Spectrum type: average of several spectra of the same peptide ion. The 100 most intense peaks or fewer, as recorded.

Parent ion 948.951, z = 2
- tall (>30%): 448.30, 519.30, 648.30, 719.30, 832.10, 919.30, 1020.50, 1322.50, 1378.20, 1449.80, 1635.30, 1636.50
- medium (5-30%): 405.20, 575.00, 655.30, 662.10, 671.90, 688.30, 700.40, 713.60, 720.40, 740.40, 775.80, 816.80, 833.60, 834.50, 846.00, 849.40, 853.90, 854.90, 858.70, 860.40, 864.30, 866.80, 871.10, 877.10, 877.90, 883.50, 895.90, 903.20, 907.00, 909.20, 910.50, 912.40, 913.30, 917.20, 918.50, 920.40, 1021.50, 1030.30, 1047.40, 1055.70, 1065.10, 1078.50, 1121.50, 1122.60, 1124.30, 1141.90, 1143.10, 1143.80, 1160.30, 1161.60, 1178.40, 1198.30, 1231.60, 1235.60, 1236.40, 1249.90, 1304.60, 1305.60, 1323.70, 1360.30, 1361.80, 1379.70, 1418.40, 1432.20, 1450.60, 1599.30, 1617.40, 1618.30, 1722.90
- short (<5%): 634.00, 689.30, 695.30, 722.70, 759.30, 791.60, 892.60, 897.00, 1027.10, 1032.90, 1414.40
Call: AVC(cam)MLSNTTSIAEAWSR, very high, 99%
Modified residues: carbamidomethylation on C3
Molecular formula: C79H129N23O27S2
Explained intensity: 46%
Order not fixed by the main ion series: A1-L5, W15-S16
Peak annotations: y3 448.30 | y4 519.30 | y5 648.30 | y6 719.30 | y7 832.10 | y8 919.30 | y9 1020.50 | y10 1121.50 | y11 1235.60 | y12 1322.50 | b5 575.00 | b11 1178.40 | b14 1449.80 | b16 1722.90 | y12-H2O 1304.60 | b7-NH3 759.30 | b8-NH3 860.40 | b10-H2O 1047.40 | b11-NH3 1161.60 | b12-H2O 1231.60 | b6 or y12^2 662.10 | y6 13C 720.40 | y8 13C 920.40 | y9 13C 1021.50 | y10 13C 1122.60 | y12-H2O 13C 1305.60 | y12 13C 1323.70

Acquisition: Sample from Schizosaccharomyces pombe. Precursor fragmentation: CID. Fragment m/z values are accurate only to about 0.5.